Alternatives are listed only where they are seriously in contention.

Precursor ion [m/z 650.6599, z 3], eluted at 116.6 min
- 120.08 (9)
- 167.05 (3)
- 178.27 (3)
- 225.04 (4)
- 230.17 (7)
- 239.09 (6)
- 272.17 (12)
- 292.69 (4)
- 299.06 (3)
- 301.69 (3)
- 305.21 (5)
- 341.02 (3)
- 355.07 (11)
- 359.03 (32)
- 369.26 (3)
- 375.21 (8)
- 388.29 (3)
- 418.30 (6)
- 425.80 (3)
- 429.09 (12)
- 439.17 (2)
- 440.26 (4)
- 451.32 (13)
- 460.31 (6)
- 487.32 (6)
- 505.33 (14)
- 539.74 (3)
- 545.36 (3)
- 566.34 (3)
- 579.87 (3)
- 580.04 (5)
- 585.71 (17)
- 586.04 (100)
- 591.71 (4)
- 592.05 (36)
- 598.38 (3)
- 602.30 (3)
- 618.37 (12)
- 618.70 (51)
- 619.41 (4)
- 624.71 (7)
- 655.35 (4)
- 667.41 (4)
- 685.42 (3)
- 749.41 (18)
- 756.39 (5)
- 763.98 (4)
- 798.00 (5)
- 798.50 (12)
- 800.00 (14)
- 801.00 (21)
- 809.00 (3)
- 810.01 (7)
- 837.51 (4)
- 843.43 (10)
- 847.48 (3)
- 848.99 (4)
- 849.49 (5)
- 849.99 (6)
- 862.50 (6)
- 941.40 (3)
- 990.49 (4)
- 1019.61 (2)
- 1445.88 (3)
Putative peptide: (tmtpro)-ISPM(ox)LFSTSQVS(ph)PR
Estimated probability: 70%
Alternative assignments: (tmtpro)-ISPM(ox)LFSTS(ph)QVSPR (15%)
Precursor neutral mass: 1948.958 Da
Fragment assignments for the leading candidate: 120.08 = immonium F, 272.17 = y2, 305.21 = whole tag, 418.30 = b1, 439.17 = y3, 440.26 = y4-H3PO4, 487.32 = b2-H2O, 505.33 = b2, 655.35 = y6-H3PO4, 685.42 = b4-CH4SO, 749.41 = b4, 756.39 = y7-H3PO4, 798.50 = b5-CH4SO, 843.43 = y8-H3PO4, 862.50 = b5, 941.40 = y8, 990.49 = y9-H3PO4

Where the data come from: Recorded for this sample: fraction: 7. Enzyme used for proteolysis: trypsin. The peptide ions were fragmented by HCD.